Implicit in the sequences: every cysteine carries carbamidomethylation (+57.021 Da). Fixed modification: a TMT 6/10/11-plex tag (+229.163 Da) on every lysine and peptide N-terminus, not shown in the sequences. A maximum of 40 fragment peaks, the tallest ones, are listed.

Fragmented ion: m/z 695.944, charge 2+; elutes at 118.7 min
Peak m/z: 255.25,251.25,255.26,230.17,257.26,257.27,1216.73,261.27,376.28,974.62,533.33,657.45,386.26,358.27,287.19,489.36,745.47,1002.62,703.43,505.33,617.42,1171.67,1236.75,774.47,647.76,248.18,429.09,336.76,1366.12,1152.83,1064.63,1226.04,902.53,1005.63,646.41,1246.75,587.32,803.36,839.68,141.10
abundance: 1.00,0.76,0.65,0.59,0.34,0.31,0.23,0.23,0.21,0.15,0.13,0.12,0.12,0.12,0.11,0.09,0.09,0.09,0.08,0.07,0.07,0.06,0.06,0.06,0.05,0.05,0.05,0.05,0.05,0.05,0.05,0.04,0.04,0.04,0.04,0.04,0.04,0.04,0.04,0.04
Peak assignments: 230.17 whole tag, 287.19 b1, 358.27 a2, 376.28 y1, 386.26 b2, 489.36 y2, 505.33 a3, 533.33 b3, 617.42 y3, 646.41 b4, 703.43 b5, 745.47 y5, 774.47 b6, 902.53 b7, 1005.63 y7
Peptide candidates:
1. GVFLGAQIK 99%
PTMs: only the fixed ones | Molecular formula: C60[13C]8H113N13[15N]2O15 | Calculated mass: 1389.8750 Da | Intensity explained: 29% | Cleavages seen: 8 of 8 | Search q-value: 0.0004 | Protein: L-2-hydroxyglutarate dehydrogenase, mitochondrial (A0A3Q2CI73) | Location: 359-367 | Organism: Cyprinodon variegatus | Precursor neutral mass: 1389.873 Da | Order taken from the database: none

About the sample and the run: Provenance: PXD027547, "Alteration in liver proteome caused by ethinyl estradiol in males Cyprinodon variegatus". Species: Cyprinodon variegatus. Digestion protease: trypsin. The instrument was LTQ Orbitrap Elite.